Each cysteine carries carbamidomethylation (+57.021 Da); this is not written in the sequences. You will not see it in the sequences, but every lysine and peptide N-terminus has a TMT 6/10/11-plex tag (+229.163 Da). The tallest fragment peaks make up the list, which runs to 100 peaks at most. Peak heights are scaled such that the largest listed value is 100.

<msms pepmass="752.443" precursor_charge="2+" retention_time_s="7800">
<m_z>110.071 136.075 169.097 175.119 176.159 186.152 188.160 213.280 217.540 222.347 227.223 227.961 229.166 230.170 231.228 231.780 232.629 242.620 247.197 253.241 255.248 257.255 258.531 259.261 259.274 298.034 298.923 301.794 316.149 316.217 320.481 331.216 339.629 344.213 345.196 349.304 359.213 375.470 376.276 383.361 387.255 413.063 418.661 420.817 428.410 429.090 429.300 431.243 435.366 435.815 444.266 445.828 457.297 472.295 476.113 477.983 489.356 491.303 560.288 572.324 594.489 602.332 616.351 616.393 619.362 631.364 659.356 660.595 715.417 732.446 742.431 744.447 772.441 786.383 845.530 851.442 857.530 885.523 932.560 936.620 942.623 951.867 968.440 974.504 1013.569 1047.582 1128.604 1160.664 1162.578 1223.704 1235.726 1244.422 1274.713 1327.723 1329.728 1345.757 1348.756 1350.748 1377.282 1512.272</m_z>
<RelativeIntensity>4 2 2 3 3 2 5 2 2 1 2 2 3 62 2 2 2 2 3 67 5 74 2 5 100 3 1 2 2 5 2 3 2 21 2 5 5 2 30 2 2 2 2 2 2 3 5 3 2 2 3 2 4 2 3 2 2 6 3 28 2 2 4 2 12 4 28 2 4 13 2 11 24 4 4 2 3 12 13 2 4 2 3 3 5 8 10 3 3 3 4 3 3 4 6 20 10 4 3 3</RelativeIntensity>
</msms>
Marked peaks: cleaved tag 230.170, int(IDS) 316.149, a(1) 316.217, b(1) 344.213, y(1) 376.276, a(2) 429.300, b(2) 457.297, y(2) 491.303, b(3) 572.324, y(3)-NH3 602.332, y(3) 619.362, a(4) 631.364, b(4) 659.356, y(4)-NH3 715.417, y(4) 732.446, a(5) 744.447, b(5) 772.441, y(5) 845.530, a(6) 857.530, b(6) 885.523, y(6) 932.560, y(7) 1047.582, b(8) 1128.604, y(8) 1160.664
Top hit: NIDSIIQDK
Probability: 0.99
Formula: C60[13C]8H116N14[15N]2O21; Backbone bonds with an ion: 8 of 8; Protein match: Tripartite motif-containing protein 2/3 (MGAL_10B088142, A0A8B6EQ81); Residues the ladder does not order: none

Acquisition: Species of origin: Mytilus galloprovincialis. Recorded for this sample: run type: fraction series; material: gills; mixed conditions: control, solvent control (acetone) and TDCPP 10 µg/L at 7 and 28 days; extract: high pH reversed-phase peptide fraction; fraction: fraction 4. Proteins were proteolysed with trypsin. Run on LTQ Orbitrap Elite.